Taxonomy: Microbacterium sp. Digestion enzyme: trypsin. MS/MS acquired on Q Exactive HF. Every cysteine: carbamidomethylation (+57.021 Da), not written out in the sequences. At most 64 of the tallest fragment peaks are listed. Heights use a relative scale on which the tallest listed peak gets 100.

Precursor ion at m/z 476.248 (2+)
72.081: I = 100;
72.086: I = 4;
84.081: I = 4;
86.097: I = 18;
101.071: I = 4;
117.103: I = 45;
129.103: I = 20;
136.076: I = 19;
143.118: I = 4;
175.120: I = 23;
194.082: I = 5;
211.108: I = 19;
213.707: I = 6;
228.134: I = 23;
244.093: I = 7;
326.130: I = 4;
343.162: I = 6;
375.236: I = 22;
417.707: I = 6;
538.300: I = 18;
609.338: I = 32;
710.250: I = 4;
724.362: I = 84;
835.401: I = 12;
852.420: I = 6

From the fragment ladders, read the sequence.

The precursor sits at m/z 476.248 with charge 2+, so the neutral mass is 950.481 Da.

The y series goes from the C-terminus, and its starting value is water plus a proton (19.018):
y1 175.120: +156.102 = R
y3 375.236: +200.116 = a gap, perhaps L/I + S, or T + V
y4 538.300: +163.064 = Y
y5 609.338: +71.038 = A
y6 724.362: +115.024 = D
y7 852.420: +128.058 = Q
The last y ion falls 99.07 short of MH+, which corresponds to V

Starting from a proton (1.007), the b series reads from the N-terminus:
b2 228.134: +227.127 = a gap, perhaps A + R, or L/I + N, or Q + V
b3 343.162: +115.028 = D

That gives VQDAY<gap 200.116>R; these steps do not settle the rest.

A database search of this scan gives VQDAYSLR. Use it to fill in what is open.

200.116 Da is SL, whose residues add up to 200.116.
Total: 950.482 Da calculated, 950.481 Da from the precursor.

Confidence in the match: 0.99
What each peak is: 72.081 imm(V) | 86.097 imm(L/I) | 101.071 imm(Q) | 136.076 imm(Y) | 175.120 y1 | 211.108 b2-NH3 | 228.134 b2 | 244.093 int(QD) | 343.162 b3 | 375.236 y3 | 417.707 y7-H2O^2 | 538.300 y4 | 609.338 y5 | 724.362 y6 | 835.401 y7-NH3 | 852.420 y7